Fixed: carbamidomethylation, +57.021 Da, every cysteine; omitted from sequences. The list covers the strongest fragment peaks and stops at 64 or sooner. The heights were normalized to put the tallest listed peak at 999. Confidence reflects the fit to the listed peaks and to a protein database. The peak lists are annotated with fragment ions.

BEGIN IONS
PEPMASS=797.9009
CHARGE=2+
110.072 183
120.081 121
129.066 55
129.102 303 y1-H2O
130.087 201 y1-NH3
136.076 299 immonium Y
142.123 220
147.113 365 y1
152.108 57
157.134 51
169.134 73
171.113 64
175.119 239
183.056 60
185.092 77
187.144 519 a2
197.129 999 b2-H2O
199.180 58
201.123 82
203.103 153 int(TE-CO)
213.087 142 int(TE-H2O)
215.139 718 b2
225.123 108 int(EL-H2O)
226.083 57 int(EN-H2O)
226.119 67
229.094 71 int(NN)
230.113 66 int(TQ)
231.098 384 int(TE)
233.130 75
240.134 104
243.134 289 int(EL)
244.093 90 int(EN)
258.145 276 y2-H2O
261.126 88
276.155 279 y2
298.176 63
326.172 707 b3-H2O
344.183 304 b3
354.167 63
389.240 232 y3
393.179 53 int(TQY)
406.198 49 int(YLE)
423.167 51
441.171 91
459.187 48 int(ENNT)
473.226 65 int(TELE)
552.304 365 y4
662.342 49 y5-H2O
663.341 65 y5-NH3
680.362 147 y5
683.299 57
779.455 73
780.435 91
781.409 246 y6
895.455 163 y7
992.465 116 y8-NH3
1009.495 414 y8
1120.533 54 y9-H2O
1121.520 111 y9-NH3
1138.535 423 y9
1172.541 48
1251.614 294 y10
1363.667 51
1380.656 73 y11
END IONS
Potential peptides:
1. ITELENNTQYLEK, 99%
PTMs: none
Theoretical neutral mass: 1593.7886 Da
Precursor error: -0.9 ppm
Matched intensity: 80%
Bond coverage: 11 of 12
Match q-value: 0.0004
Stretches of unproven order: I1-T2

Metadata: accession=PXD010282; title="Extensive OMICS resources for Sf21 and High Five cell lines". Organisms in this study: Spodoptera frugiperda and Trichoplusia ni. Experimental condition: strain: Sf21; material: cells; extract: tryptic peptides, high pH reversed-phase prefractionated; method: MaxQuant Andromeda peak list, HCD FTMS. Protease: trypsin. Processing: isotope clusters collapsed and converted to charge 1; other peaks left as measured.